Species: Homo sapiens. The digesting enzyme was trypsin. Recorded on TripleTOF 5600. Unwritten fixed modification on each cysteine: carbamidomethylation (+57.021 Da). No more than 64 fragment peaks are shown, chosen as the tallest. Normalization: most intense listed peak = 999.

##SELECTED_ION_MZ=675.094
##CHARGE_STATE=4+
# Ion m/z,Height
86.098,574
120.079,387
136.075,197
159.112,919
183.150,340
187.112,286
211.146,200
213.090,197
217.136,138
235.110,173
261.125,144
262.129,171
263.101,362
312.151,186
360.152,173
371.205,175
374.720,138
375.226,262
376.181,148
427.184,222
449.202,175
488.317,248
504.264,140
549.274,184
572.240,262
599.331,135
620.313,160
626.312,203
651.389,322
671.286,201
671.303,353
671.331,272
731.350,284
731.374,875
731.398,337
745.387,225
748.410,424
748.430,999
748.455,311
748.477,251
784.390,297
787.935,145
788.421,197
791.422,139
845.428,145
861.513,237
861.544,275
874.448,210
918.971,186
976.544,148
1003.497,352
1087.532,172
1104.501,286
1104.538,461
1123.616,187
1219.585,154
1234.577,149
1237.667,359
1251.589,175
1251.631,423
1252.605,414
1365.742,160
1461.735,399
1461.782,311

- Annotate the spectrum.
  m/z 748.430: y6
m/z 86.098: Imm-L/I
m/z 120.079: Imm-F
m/z 1237.667: y10
m/z 671.303: b6
m/z 731.398: y6-17
m/z 651.389: y5
m/z 1461.782: y12-17
m/z 784.390: b7
m/z 572.240: b5
m/z 488.317: y4
m/z 861.513: y7
m/z 427.184: internal-DPDV
m/z 136.075: Imm-Y
m/z 788.421: y13-17^2
m/z 1123.616: y9
m/z 360.152: b3
m/z 1087.532: b10-18
m/z 1365.742: y11
m/z 1219.585: b11
m/z 976.544: y8
m/z 787.935: y13-18^2
m/z 217.136: a2
m/z 374.720: y6^2

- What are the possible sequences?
  - IMDPDVITGYNIQNFDLPYLISR | 99%